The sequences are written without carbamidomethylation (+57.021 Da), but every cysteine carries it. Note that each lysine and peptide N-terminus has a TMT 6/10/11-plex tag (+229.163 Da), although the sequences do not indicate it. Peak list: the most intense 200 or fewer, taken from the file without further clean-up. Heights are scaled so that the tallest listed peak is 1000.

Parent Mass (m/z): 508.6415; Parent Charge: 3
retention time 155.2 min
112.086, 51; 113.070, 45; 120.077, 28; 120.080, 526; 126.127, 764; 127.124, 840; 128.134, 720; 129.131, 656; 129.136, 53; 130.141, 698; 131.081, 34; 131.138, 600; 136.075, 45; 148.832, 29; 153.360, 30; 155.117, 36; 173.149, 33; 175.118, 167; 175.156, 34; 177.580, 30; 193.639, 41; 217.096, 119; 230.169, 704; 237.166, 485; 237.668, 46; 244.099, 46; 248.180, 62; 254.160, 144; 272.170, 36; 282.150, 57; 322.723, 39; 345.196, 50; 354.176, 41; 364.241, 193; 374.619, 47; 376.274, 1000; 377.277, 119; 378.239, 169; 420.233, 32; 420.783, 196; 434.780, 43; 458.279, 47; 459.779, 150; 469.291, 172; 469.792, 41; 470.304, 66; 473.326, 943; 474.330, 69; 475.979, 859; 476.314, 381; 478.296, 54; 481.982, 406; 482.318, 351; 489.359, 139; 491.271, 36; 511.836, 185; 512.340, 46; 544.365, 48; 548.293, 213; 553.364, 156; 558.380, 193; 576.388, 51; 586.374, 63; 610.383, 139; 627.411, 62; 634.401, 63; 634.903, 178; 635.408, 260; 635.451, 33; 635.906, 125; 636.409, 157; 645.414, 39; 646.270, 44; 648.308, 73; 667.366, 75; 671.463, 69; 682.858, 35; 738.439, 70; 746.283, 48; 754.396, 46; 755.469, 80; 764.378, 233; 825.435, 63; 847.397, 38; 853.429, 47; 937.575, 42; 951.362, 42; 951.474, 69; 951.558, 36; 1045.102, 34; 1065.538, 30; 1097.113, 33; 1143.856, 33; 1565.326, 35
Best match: RLAGQLS[+79.9663]IK [almost certain]
Elemental formula: C59[13C]8H121N16[15N]2O19P; Theoretical neutral mass: 1522.9002 Da; Explained intensity: 55%; Backbone bonds with an ion: 6 of 8; Species: Chlamydomonas reinhardtii; Precursor neutral mass: 1522.903 Da
Fragment annotation: 376.274 y(1) +K, 489.359 y(2) +I, 193.639 b(1)²⁺ +R, 627.411 b(4) +LAG, 755.469 b(5) +Q, 378.239 b(5)²⁺, 434.780 b(6)²⁺ +L, 558.380 y(3)-H3PO4, 671.463 y(4)-H3PO4, 553.364 b(3)-NH3, 610.383 b(4)-NH3, 738.439 b(5)-NH3, 937.575 b(7)-H3PO4, 469.291 b(7)-H3PO4²⁺, 475.979 prec-H3PO4³⁺, 112.086 R-NH3 immonium, 230.169 intact tag, 126.127 reporter ion, 127.124 reporter ion, 128.134 reporter ion, 129.131 reporter ion, 129.136 reporter ion, 130.141 reporter ion, 131.138 reporter ion, 377.277 y(1) iso1, 469.792 b(7)-H3PO4²⁺ iso1, 476.314 prec-H3PO4³⁺ iso1

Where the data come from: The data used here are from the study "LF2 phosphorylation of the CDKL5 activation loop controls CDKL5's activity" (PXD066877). Sample: Chlamydomonas reinhardtii. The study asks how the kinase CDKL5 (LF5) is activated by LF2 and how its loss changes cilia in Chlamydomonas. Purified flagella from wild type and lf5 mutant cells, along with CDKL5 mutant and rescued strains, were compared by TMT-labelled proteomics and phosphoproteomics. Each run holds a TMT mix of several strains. Recorded for this sample: method: TMT 6-plex, Q Exactive Plus. Proteolysis was carried out with trypsin. The method of fragmentation was HCD.